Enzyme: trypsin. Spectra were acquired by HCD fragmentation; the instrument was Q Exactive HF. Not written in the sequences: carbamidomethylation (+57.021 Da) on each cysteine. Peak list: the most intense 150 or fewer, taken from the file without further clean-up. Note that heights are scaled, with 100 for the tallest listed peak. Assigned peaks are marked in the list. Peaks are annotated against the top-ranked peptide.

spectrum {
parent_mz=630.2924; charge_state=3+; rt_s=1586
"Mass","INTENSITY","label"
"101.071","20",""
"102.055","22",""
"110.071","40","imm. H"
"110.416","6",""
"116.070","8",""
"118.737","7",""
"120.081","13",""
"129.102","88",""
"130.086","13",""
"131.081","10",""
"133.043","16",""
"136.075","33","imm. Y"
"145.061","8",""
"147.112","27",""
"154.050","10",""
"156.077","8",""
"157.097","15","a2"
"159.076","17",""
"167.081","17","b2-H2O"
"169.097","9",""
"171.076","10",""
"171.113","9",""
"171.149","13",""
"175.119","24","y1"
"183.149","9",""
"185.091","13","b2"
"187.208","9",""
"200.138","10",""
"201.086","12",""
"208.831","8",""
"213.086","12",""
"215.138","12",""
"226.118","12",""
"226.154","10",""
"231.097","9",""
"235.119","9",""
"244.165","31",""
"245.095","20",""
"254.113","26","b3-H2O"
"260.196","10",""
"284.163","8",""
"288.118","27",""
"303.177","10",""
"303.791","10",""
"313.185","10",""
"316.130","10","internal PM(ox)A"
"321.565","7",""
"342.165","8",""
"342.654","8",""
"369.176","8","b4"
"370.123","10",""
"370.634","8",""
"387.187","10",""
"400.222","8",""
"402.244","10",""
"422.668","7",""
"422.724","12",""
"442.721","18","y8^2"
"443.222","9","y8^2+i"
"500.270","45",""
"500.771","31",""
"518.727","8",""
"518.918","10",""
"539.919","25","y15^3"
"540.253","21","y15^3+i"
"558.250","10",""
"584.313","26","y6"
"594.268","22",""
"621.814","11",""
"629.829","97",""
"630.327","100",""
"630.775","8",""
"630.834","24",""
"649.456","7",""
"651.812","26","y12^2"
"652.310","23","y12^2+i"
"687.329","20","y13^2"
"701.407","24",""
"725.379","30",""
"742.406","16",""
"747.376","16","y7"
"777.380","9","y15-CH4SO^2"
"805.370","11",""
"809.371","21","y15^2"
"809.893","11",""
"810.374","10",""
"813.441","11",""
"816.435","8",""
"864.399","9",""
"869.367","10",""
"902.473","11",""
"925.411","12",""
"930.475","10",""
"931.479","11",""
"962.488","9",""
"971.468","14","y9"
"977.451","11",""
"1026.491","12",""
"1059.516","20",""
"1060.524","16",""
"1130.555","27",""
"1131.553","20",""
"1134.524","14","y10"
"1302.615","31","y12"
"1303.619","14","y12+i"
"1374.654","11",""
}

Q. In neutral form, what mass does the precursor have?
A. 1887.855 Da, calculated as (m/z − 1.00728) × 3.

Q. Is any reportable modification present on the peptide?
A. Yes. Present: oxidation on M5.

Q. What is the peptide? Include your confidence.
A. PSSPM(ox)APAYSHYTGGPPR (95%); else PSSP(ox)MAPAYSHYTGGPPR (5%)
Same sequence; the site is what is uncertain.